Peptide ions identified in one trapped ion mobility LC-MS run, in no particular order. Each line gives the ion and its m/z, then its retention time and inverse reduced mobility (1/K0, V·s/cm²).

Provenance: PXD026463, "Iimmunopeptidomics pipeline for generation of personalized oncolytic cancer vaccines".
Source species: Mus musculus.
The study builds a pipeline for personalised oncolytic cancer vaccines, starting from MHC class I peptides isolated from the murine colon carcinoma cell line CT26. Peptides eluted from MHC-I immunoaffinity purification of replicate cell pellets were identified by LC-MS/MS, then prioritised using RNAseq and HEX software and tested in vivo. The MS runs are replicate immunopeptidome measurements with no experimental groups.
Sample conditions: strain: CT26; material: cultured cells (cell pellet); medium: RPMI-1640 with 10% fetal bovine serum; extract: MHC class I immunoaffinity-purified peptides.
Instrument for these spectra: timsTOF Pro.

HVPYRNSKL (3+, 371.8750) RT 2.1 min; 1/K0 = 0.735
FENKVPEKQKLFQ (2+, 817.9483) RT 13.2 min; 1/K0 = 1.106
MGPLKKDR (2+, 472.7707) RT 9.6 min; 1/K0 = 0.878
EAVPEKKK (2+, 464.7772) RT 0.1 min; 1/K0 = 0.833
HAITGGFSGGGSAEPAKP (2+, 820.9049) RT 12.4 min; 1/K0 = 1.081
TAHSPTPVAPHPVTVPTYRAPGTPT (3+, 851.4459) RT 16.3 min; 1/K0 = 1.013
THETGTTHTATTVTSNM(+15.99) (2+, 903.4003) RT 3.7 min; 1/K0 = 1.092
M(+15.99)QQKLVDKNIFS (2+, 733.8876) RT 15.2 min; 1/K0 = 1.043
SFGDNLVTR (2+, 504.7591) RT 16.0 min; 1/K0 = 0.852
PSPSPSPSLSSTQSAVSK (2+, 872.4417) RT 13.8 min; 1/K0 = 1.141
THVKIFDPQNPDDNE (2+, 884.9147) RT 16.0 min; 1/K0 = 1.113
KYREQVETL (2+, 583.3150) RT 10.6 min; 1/K0 = 0.929
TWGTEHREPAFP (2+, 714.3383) RT 15.8 min; 1/K0 = 1.033
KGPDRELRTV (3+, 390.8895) RT 3.7 min; 1/K0 = 0.739
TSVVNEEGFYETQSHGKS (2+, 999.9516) RT 14.2 min; 1/K0 = 1.226
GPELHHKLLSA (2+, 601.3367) RT 12.9 min; 1/K0 = 0.984
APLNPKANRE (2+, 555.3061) RT 9.6 min; 1/K0 = 0.902
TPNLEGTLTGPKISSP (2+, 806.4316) RT 20.2 min; 1/K0 = 1.079
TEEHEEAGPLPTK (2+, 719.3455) RT 10.0 min; 1/K0 = 1.019
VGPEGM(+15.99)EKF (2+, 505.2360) RT 12.3 min; 1/K0 = 0.842
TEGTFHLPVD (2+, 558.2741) RT 20.6 min; 1/K0 = 0.892
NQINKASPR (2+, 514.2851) RT 9.6 min; 1/K0 = 0.912
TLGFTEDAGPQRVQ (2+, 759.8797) RT 17.2 min; 1/K0 = 1.051
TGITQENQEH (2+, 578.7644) RT 3.8 min; 1/K0 = 0.887
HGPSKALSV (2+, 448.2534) RT 8.6 min; 1/K0 = 0.827
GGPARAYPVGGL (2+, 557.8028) RT 16.1 min; 1/K0 = 0.885
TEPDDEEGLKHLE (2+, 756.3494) RT 13.9 min; 1/K0 = 1.051
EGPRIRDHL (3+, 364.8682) RT 10.0 min; 1/K0 = 0.730
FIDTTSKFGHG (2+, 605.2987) RT 13.2 min; 1/K0 = 0.955
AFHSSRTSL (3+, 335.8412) RT 8.6 min; 1/K0 = 0.685
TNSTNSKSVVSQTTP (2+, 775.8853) RT 10.4 min; 1/K0 = 1.046
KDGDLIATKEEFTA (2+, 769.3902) RT 17.5 min; 1/K0 = 1.085
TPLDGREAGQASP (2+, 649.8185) RT 12.4 min; 1/K0 = 0.958
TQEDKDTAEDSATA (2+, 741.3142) RT 9.0 min; 1/K0 = 0.995
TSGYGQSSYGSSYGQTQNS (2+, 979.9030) RT 13.7 min; 1/K0 = 1.159
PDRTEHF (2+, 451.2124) RT 7.9 min; 1/K0 = 0.809